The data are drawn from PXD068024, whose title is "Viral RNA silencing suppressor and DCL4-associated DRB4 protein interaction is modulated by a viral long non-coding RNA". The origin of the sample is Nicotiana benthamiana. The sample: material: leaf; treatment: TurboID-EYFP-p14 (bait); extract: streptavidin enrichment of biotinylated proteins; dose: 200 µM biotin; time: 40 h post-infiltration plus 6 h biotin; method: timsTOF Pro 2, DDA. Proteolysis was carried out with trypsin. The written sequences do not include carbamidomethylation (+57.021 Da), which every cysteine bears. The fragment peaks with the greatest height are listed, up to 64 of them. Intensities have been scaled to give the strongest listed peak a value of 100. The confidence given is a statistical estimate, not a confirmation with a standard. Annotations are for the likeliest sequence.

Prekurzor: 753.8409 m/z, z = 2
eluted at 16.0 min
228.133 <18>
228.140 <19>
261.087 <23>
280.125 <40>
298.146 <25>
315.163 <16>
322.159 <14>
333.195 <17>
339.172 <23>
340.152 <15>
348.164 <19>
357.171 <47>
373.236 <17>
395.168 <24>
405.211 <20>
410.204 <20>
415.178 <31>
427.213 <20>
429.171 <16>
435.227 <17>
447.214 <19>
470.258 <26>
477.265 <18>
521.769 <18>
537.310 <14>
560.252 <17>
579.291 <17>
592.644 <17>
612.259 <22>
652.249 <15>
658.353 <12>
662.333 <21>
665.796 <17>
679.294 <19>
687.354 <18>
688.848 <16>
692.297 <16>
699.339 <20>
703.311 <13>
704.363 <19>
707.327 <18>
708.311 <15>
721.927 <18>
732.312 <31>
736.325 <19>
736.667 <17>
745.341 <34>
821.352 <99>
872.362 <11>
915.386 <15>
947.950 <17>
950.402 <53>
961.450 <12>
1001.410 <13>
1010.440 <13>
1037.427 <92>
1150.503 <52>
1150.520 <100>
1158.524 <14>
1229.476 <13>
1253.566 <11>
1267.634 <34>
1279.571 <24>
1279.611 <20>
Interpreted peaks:
  707.327 y6
  821.352 y7
  950.402 y8
  1037.427 y9
  1150.520 y10
  1279.571 y11
  228.133 b2
  357.171 b3
  470.258 b4
  339.172 b3-18
  340.152 b3-17
  745.341 precursor-17^2
Top hit: NLELSENNMEASR (99%)
Mods: none
Formula: C59H99N19O25S
Calculated monoisotopic mass: 1505.6780 Da
Mass error: -7.1 ppm
Explained intensity: 36%
Cleavages seen: 6 of 12
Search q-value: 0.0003
Observed mass: 1505.667 Da